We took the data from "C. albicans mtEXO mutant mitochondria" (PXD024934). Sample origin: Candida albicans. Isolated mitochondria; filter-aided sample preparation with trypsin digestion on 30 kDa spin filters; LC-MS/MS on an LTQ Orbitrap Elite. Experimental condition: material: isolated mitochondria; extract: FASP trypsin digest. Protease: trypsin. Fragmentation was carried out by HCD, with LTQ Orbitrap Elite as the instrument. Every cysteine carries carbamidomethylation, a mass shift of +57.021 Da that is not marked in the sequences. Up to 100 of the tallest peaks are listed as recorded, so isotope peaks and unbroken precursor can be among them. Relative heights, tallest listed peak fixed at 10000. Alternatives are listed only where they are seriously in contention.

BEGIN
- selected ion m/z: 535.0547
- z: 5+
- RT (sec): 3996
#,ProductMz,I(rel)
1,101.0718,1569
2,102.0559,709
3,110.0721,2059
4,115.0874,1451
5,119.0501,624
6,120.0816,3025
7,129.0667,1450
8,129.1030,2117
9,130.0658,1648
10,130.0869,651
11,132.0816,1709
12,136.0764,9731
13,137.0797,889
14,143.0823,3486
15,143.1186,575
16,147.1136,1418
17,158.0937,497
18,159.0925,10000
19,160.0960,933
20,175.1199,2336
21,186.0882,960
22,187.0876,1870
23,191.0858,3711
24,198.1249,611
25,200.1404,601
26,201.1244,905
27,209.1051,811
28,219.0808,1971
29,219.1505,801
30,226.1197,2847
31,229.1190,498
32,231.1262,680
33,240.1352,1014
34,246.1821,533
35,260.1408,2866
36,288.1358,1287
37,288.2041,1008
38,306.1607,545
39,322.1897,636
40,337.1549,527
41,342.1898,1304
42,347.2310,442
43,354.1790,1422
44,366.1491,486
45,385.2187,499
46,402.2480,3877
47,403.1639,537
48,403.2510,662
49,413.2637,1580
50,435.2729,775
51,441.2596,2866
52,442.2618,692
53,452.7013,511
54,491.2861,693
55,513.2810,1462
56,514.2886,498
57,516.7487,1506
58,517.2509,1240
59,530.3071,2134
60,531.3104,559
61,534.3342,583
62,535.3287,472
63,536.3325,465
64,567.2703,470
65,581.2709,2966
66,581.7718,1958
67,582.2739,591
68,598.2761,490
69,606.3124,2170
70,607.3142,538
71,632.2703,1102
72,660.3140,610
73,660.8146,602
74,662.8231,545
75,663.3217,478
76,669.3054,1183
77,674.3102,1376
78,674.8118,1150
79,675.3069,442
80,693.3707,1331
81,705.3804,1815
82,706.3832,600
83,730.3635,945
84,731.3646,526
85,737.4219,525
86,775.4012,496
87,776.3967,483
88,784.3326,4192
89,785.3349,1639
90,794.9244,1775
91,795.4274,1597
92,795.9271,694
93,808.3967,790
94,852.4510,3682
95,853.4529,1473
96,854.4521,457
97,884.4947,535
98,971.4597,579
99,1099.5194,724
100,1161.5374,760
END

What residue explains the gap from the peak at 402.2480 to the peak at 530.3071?
The two peaks differ by 128.0591; this matches glutamine (Q), residue mass 128.0586.

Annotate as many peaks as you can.
175.12,y1
288.20,y2
402.25,y3
530.31,y4
693.37,y5
808.40,y6
971.46,y7
1099.52,y8
662.82,y10(2+)
516.75,b9(2+)
1161.54,b10
581.27,b10(2+)
674.31,b11(2+)
158.09,y1-NH3
385.22,y3-NH3
513.28,y4-NH3
322.19,int AHL
354.18,int PQQ
632.27,int PQQYD
101.07,Imm-Q
102.06,Imm-E
110.07,Imm-H
136.08,Imm-Y
159.09,Imm-W
137.08,Imm-Y+i
160.10,Imm-W+i
403.25,y3+i
514.29,y4-NH3+i
517.25,b9(2+)+i
531.31,y4+i
581.77,b10(2+)+i
582.27,b10(2+)+2i
663.32,y10(2+)+i
674.81,b11(2+)+i

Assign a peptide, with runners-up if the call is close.
KHQAHLSDDEWPQQYDYQNIR
Match probability: 99%
Apparently also in the isolation window: SMFVDSGSLK [z=2] - y1 147.11, b2 219.08, y3 347.23, b3 366.15, y5 491.29, y6 606.31, y7 705.38, y8 852.45